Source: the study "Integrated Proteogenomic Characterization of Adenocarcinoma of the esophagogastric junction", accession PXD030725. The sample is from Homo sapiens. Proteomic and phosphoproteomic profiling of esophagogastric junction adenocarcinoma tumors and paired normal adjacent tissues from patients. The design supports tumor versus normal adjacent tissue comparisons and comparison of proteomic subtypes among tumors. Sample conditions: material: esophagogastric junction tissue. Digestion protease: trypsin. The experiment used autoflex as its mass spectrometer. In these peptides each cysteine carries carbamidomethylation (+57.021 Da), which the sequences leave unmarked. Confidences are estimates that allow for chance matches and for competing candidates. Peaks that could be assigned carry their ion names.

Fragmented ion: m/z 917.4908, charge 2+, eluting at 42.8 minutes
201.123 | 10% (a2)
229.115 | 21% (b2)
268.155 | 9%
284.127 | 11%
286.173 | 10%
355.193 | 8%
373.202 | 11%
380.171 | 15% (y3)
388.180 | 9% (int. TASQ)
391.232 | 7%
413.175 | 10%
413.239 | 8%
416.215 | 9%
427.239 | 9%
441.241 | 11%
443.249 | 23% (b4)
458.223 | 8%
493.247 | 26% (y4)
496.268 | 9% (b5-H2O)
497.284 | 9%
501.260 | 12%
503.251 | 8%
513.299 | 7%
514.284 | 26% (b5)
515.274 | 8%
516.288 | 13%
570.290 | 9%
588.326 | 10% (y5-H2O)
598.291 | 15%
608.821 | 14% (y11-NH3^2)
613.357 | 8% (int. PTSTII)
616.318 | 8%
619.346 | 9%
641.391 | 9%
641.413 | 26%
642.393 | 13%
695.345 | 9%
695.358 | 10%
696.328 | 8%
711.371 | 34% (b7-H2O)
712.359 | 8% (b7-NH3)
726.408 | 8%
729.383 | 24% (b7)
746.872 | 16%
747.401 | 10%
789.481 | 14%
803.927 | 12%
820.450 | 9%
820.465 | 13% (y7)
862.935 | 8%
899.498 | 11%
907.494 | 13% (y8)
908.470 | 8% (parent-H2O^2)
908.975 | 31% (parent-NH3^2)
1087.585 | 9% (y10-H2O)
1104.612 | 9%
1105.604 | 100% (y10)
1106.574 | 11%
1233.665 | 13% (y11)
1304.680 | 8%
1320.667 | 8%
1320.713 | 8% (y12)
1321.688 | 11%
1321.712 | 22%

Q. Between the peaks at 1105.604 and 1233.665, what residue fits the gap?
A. The gap is 128.061, which matches glutamine (Q), residue mass 128.059.

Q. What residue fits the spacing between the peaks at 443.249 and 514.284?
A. The step is 71.035; alanine (A) has residue mass 71.037 and matches it.

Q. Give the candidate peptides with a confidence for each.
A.
  VEITASQPTSTIILHSH (99%)

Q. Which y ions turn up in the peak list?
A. y3, y4, y7, y8, y10, y11 and y12.

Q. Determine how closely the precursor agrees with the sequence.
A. The m/z should be 917.4889 in theory, so the error is +2.1 ppm.